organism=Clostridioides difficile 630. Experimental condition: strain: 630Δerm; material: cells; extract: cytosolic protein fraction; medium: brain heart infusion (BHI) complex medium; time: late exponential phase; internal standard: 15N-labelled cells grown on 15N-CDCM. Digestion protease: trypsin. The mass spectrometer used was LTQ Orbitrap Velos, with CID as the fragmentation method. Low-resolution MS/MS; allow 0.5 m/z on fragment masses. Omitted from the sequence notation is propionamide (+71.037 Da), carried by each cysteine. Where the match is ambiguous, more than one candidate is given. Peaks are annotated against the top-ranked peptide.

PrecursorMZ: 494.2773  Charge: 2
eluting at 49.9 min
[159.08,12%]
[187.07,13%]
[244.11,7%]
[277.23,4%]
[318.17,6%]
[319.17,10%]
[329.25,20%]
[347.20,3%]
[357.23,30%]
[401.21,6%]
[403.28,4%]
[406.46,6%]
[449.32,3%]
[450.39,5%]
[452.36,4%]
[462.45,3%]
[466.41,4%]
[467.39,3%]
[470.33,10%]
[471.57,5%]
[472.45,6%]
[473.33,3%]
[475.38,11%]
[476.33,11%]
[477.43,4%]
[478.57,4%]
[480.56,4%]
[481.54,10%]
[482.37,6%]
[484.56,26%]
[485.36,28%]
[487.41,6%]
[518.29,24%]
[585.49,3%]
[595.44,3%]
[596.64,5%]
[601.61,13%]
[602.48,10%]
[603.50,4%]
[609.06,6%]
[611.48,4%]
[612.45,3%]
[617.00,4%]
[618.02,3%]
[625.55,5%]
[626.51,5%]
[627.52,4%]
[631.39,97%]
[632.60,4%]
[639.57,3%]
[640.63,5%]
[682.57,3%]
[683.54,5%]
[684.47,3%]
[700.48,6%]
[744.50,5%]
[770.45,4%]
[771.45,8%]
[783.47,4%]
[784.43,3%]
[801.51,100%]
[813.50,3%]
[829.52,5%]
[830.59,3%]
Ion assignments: 403.28 (y3), 518.29 (y4), 631.39 (y5), 744.50 (y6), 801.51 (y7), 187.07 (b2), 244.11 (b3), 357.23 (b4), 470.33 (b5), 585.49 (b6), 813.50 (b8), 783.47 (y7-H2O), 452.36 (b5-H2O), 159.08 (a2), 329.25 (a4), 485.36 (parent-H2O^2+)
First choice: SVGIIDIDR - near certain
PTMs: none
Monoisotopic mass: 986.5397 Da
Share of listed intensity explained: 57%
Bonds covered: 6 of 8
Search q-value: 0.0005
Protein: Succinate-semialdehyde dehydrogenase (NAD(P)+) (sucD, Q185L7)
Protein positions: 92-100
Taxon: Clostridioides difficile
Measured neutral mass: 986.540 Da
Residues whose order the peaks leave open: S1-V2, I7-D8